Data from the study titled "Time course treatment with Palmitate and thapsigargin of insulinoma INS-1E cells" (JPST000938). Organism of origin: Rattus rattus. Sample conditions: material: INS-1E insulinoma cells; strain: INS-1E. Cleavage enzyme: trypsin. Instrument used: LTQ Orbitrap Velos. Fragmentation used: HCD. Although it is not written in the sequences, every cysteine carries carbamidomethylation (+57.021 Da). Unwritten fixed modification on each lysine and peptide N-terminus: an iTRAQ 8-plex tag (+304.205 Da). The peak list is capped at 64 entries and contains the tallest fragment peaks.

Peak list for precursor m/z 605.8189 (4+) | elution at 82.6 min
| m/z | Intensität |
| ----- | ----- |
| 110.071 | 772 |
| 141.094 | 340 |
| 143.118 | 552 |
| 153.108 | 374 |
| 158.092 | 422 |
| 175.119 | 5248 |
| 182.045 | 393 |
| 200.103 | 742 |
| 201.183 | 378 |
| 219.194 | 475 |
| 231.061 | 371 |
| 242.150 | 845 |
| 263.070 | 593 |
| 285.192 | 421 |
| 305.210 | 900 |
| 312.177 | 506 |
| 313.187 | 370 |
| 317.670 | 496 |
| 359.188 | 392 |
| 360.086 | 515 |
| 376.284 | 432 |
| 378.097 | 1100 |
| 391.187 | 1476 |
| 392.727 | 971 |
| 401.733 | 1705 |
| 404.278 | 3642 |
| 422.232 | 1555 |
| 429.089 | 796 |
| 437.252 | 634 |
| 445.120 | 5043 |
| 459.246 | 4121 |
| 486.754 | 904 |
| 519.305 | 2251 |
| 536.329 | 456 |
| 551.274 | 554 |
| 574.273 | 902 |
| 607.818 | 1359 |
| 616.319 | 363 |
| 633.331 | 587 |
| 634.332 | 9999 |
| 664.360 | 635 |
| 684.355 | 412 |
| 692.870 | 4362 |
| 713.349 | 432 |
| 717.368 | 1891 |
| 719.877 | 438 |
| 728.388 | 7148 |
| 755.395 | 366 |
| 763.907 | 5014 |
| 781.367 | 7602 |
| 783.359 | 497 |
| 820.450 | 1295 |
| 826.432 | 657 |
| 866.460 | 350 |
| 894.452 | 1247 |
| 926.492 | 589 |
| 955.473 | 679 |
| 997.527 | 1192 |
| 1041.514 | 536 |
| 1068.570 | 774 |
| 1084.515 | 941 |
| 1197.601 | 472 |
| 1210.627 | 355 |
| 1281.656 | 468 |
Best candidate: VDDM(ox)LAAGLLEELRDFHR 99%
Modified residues: oxidation on M4 | Mass error: -0.3 ppm | Matched intensity: 78% | Backbone bonds with an ion: 16 of 17 | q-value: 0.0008 | Neutral mass: 2419.246 Da
Fragment annotation: 634.332 = b3, 781.367 = b4, 728.388 = y12²⁺, 175.119 = y1, 763.907 = y13²⁺, 692.870 = y11²⁺, 459.246 = y3, 404.278 = b1, 519.305 = b2, 717.368 = b4-CH4SO, 422.232 = y6²⁺, 607.818 = y9²⁺, 820.450 = y14²⁺, 894.452 = b5, 378.097 = int(DDM(ox)), 1084.515 = y8-NH3, 486.754 = y7²⁺, 574.273 = y4, 305.210 = tag ion, 242.150 = int(AGL), 110.071 = Imm-H, 200.103 = int(AAG), 955.473 = y7-NH3, 826.432 = y6-NH3, 664.360 = y10²⁺, 263.070 = int(DM(ox)), 551.274 = y8²⁺, 312.177 = y2, 1197.601 = y9-NH3, 719.877 = y12-NH3²⁺, 376.284 = a1, 713.349 = y5-NH3, 158.092 = y1-NH3, 684.355 = y11-NH3²⁺, 231.061 = int(DD), 313.187 = int(LAAG), 755.395 = y13-NH3²⁺, 616.319 = b3-H2O, 1210.627 = precursor²⁺, 866.460 = a5